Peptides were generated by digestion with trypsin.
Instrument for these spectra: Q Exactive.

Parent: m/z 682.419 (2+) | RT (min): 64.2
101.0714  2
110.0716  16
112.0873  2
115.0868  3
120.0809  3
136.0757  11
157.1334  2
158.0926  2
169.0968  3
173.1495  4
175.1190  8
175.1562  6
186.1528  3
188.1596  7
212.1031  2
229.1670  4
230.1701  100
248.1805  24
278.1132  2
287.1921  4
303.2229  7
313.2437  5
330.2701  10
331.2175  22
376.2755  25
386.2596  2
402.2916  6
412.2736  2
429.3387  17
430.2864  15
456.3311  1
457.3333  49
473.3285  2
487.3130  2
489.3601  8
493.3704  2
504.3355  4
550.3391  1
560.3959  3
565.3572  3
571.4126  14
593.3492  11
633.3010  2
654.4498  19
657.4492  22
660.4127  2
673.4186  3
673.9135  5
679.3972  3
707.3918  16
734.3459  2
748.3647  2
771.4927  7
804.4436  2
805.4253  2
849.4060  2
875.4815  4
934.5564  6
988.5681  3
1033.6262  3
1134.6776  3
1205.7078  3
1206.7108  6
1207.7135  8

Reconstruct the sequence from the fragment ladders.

The precursor ion (m/z 682.419, charge 2+) has a neutral mass of 1362.823 Da.

For the y series, read from the C-terminus and start from water plus a proton (19.018):
y1 376.2755: +357.2577 = K(+229.16)
y2 489.3601: +113.0846 = L/I
y3 560.3959: +71.0358 = A
y4 657.4492: +97.0533 = P
y5 771.4927: +114.0435 = N
y6 934.5564: +163.0637 = Y
y7 1033.6262: +99.0698 = V
Interval from the last y ion to the full peptide (MH+): 330.20 = T with the terminal +229.16

b ions in order from the N-terminus, measured from a proton (1.007):
b1 331.2175: +330.2102 = T with the terminal +229.16
b2 430.2864: +99.0689 = V
b3 593.3492: +163.0628 = Y
b4 707.3918: +114.0426 = N
b5 804.4436: +97.0518 = P
b6 875.4815: +71.0379 = A
b7 988.5681: +113.0866 = L/I
Taking water and the last b ion from MH+ leaves 357.25 = K(+229.16)

matched_peptide = [TMT6plex]-TVYNPALK[TMT6plex]; calculated_mass = 1362.828 Da. Caveat: nothing in these steps tells L from I.

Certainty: 99%
Labelled peaks: cleaved tag at 230.1701 | y1 at 376.2755 | y4 at 657.4492 | b1 at 331.2175 | b4 at 707.3918 | b2 at 430.2864 | b3 at 593.3492 | immonium Y at 136.0757 | y2 at 489.3601 | y5 at 771.4927 | a1 at 303.2229 | a2 at 402.2916 | y6 at 934.5564 | precursor-17(2+) at 673.9135 | b6 at 875.4815 | a4 at 679.3972 | a3 at 565.3572 | y3 at 560.3959 | b7 at 988.5681 | y7 at 1033.6262 | precursor-18(2+) at 673.4186 | b2-18 at 412.2736 | b5 at 804.4436